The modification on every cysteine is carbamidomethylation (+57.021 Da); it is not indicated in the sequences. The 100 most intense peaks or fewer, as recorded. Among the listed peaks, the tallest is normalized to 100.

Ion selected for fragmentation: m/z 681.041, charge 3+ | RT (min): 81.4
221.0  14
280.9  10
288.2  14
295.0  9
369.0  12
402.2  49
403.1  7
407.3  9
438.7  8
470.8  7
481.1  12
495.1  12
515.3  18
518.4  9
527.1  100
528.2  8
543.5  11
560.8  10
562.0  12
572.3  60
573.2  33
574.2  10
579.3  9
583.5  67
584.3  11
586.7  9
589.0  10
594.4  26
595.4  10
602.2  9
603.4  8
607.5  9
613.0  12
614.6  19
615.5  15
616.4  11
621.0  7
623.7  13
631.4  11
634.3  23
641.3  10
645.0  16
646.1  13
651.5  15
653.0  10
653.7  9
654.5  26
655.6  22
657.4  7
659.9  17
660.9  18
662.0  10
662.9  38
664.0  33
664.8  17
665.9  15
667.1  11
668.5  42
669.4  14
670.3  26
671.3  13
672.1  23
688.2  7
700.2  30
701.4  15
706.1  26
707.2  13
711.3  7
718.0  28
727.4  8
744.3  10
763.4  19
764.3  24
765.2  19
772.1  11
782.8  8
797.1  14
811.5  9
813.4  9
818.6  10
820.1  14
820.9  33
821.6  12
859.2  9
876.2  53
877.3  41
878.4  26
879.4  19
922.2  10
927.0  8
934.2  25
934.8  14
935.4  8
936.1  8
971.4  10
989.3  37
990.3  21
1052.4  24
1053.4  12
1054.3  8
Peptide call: TSEMSAVGLLPAALQGINIR
Conf.: secure, 99%
Competing matches: none in contention
Chemical formula: C88H153N25O28S | Precursor neutral mass: 2040.101 Da | Residues the ladder does not order: T1-S2, E3-M4, S5-A6, G8-L9, P11-A12, I19-R20
Fragment annotation: y(2) at 288.2 | y(3) at 402.2 | y(3) iso1 at 403.1 | b(10)++ at 495.1 | y(4) at 515.3 | y(10)++ at 527.1 | y(5) at 572.3 | b(12)++ at 579.3 | y(11)++ at 583.5 | y(13)++ at 668.5 | b(7)-H2O at 688.2 | y(6) at 700.2 | y(6) iso1 at 701.4 | b(7) at 706.1 | b(7) iso1 at 707.2 | y(14)++ at 718.0 | y(16)++ at 797.1 | y(7) at 813.4 | b(17)++ at 820.9 | b(9) at 876.2 | y(18)++ at 927.0 | b(10) at 989.3 | b(10) iso1 at 990.3 | y(10) at 1052.4 | y(10) iso1 at 1053.4

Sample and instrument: For digestion, trypsin was used. MS2 fragmentation method: CID. The fragment scans are low resolution (about ±0.5 m/z).